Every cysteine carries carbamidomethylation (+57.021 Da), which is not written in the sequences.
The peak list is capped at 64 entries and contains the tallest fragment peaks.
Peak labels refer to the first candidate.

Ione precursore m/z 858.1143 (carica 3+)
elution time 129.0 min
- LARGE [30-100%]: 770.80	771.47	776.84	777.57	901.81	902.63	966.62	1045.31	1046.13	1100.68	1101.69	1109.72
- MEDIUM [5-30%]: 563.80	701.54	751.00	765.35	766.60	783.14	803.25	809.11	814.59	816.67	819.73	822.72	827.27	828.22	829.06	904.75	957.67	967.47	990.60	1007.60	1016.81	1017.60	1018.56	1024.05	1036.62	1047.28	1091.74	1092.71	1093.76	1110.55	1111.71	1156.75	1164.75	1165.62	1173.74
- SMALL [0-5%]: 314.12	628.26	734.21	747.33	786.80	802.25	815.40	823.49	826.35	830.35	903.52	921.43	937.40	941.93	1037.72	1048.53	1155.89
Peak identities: 563.80 -> y9 2+ | 770.80 -> y13 2+ | 828.22 -> y14 2+ +D | 901.81 -> y15 2+ +F | 966.62 -> y16 2+ +E | 1016.81 -> y17 2+ +T | 1045.31 -> y18 2+ +G | 1109.72 -> y19 2+ +Q | 1173.74 -> y20 2+ +Q | 783.14 -> y20 3+ | 1007.60 -> y8-H2O | 957.67 -> y16-H2O 2+ | 1036.62 -> y18-H2O 2+ | 1164.75 -> y20-H2O 2+ | 765.35 -> b14-H2O 2+
First choice: ILQQGTEFDTLAETVLADR(+10)FER(+10)
How sure: fairly high
Elemental formula: C100[13C]12H178N22[15N]8O38
Precursor error: +4.9 ppm
Cleavages seen: 9 of 21
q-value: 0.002
Neutral mass: 2571.321 Da
Order not shown by the fragments: T10-E13, T14-R22

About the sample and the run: The sample comes from Homo sapiens. The study identifies interaction partners of the retromer-associated sorting nexin SNX3 in human cells to understand how SNX3-retromer sorts the Wnt chaperone Wntless. GFP, GFP-SNX3 and GFP-SNX12 expressing RPE-1 cells were SILAC-labelled, immunoisolated with GFP traps, pooled and analysed together in one multiplexed LC-MS/MS dataset. Recorded for this sample: strain: RPE-1; material: cell lysate; extract: GFP nanotrap immunoprecipitation; silac channels: GFP (light), GFP-SNX3 (medium), GFP-SNX12 (heavy). Digestion of the proteins employed trypsin. Mass spectrometer: LTQ Orbitrap Velos. Fragmentation method: CID. The fragment scans are low resolution (about ±0.5 m/z).